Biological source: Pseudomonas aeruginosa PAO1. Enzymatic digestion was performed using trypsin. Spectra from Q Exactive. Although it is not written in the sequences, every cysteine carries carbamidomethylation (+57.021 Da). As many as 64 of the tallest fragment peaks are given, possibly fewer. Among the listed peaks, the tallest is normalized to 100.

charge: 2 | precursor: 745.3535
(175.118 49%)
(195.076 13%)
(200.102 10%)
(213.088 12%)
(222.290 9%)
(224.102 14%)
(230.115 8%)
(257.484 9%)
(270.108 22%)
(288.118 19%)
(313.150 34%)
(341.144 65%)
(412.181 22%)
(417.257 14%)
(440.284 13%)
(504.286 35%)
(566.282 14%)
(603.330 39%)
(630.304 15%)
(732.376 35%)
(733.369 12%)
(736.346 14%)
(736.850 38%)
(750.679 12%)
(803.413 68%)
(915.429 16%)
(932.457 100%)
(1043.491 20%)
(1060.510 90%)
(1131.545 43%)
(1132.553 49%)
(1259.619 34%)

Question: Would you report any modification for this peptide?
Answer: The answer is no.

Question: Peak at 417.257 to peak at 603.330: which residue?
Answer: The spacing of 186.073 matches tryptophan (W), whose residue mass is 186.079.

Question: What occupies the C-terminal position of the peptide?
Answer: Arginine [R].

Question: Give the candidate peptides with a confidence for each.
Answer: ETGAAQEAEWNKR (confident)

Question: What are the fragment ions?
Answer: 932.457 (y7), 1060.510 (y8), 803.413 (y6), 341.144 (b4-H2O), 1132.553 (y9 isotope), 175.118 (y1), 1131.545 (y9), 603.330 (y4), 736.850 (precursor-NH3 2+), 732.376 (y5), 1259.619 (y11), 412.181 (b5-H2O), 270.108 (b3-H2O), 1043.491 (y8-NH3), 288.118 (b3), 915.429 (y7-NH3), 630.304 (y11 2+), 736.346 (precursor-H2O 2+), 566.282 (y9 2+), 417.257 (y3), 213.088 (b2-H2O), 200.102 (int. AQ), 230.115 (int. TGA)

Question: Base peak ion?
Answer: The peak at m/z 932.457 is assigned to y7, which represents the last 7 residues (EAEWNKR), charge 1+.

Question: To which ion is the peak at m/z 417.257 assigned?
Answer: Peak m/z 417.257 -> y3: the last 3 residues (NKR), charge 1+.